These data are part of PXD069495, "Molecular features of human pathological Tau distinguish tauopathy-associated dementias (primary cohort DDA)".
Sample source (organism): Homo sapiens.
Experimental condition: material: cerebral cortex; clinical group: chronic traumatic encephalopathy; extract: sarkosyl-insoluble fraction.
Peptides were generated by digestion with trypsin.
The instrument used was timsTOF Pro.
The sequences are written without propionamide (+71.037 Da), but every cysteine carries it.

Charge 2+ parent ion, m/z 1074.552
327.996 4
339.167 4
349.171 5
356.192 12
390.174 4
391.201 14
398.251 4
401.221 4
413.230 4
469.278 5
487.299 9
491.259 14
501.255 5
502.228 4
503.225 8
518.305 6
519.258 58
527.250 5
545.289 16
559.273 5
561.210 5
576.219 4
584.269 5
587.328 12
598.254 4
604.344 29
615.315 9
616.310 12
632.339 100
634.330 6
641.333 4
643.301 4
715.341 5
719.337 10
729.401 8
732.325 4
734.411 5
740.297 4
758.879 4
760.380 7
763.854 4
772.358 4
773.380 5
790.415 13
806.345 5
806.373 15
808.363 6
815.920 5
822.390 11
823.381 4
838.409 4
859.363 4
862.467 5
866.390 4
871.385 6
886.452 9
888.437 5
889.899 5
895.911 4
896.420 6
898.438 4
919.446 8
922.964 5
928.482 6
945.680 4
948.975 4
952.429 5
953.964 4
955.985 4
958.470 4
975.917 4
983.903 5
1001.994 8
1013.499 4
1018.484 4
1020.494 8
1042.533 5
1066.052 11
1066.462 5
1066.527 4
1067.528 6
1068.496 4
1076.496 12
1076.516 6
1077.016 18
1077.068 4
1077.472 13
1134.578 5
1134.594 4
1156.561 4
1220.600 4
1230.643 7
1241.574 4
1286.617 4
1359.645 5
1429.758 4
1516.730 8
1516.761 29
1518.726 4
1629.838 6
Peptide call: LQNYIPAQSLTLSCPVCR (99%)
Modified residues: only the fixed ones
Molecular formula: C93H154N26O28S2
Theoretical neutral mass: 2147.0867 Da
Cleavages seen: 12 of 17
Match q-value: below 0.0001
Protein match: Tripartite motif-containing protein 3 (TRIM3, O75382)
Organism: Homo sapiens
Neutral mass: 2147.089 Da
Specificity: one end was not made by the enzyme
Residues whose order the peaks leave open: L1-Q2, A7-Q8, S9-L10, P15-V16, C17-R18
Fragment ions:
349.171 y2
545.289 y4
719.337 y5
806.373 y6
919.446 y7
1020.494 y8
1220.600 y10
1516.761 y13
758.879 y13++
1629.838 y14
953.964 y16++
356.192 b3
519.258 b4
632.339 b5
729.401 b6
928.482 b8
1429.758 b13
888.437 y15-NH3++
339.167 b3-NH3
501.255 b4-H2O
502.228 b4-NH3
615.315 b5-NH3
491.259 a4
604.344 a5
1066.052 precursor-NH3++